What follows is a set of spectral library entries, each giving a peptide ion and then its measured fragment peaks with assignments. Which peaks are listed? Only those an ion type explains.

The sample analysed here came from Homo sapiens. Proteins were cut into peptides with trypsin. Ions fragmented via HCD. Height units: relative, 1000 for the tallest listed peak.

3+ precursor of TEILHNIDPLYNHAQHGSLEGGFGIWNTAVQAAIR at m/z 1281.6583
> {110.072, 216} immonium H
> {175.120, 143} y1
> {203.103, 83} a2
> {231.098, 393} b2
> {251.151, 73} LH internal
> {252.110, 115} HN internal
> {344.183, 341} b3
> {359.242, 72} y3
> {365.194, 89} LHN internal
> {430.280, 92} y4
> {457.266, 74} b4
> {480.222, 241} HNID internal
> {558.340, 143} y5
> {566.333, 185} a5
> {594.326, 362} b5
> {657.407, 104} y6
> {708.370, 409} b6
> {728.446, 121} y7
> {821.454, 314} b7
> {829.493, 112} y8
> {880.443, 71} b15++
> {919.458, 85} b8-NH3
> {936.482, 1000} b8
> {943.536, 172} y9
> {948.976, 89} b16++
> {949.476, 130} b16++ 13C
> {977.491, 66} b17++
> {1042.544, 154} y20++
> {1077.539, 70} b19++
> {1142.074, 192} b20++
> {1210.632, 84} y23++
> {1267.643, 138} y24++
> {1275.655, 94} precursor-H2O+++
> {1275.986, 409} precursor-NH3+++
> {1299.726, 175} y12
> {1349.178, 98} y25++
> {1357.676, 63} b25++
> {1358.185, 122} b25++ 13C
> {1423.730, 64} b12
> {1445.732, 166} y27-NH3++
> {1454.243, 860} y27++
> {1511.761, 193} y28++
> {1560.826, 301} y15
> {1568.304, 103} y29++
> {1625.327, 212} y30++
> {1689.879, 82} y16
> {1690.870, 108} y16 13C
> {1693.854, 104} y31++
> {1947.035, 155} y19
Reliability: high

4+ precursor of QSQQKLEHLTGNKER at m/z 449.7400
> {101.072, 119} a1
> {102.056, 72} immonium E
> {110.071, 212} immonium H
> {175.119, 216} y1
> {216.099, 86} b2
> {251.151, 67} HL internal
> {304.161, 225} y2
> {318.844, 94} y8+++
> {327.131, 79} b3-NH3
> {352.688, 185} y6++
> {399.553, 88} y10+++
> {409.232, 135} y7++
> {417.728, 76} y14++++
> {432.257, 92} y3
> {442.253, 47} y11+++
> {445.238, 796} precursor-H2O++++
> {445.486, 1000} precursor-NH3++++
> {477.760, 232} y8++
> {481.244, 193} b8-H2O++
> {481.741, 197} b8-NH3++
> {533.278, 103} y9-H2O++
> {542.285, 92} y9++
> {546.303, 43} y4
> {556.634, 135} y14+++
> {598.829, 123} y10++
> {603.321, 208} y5
> {704.369, 390} y6
> {817.457, 111} y7
Reliability: high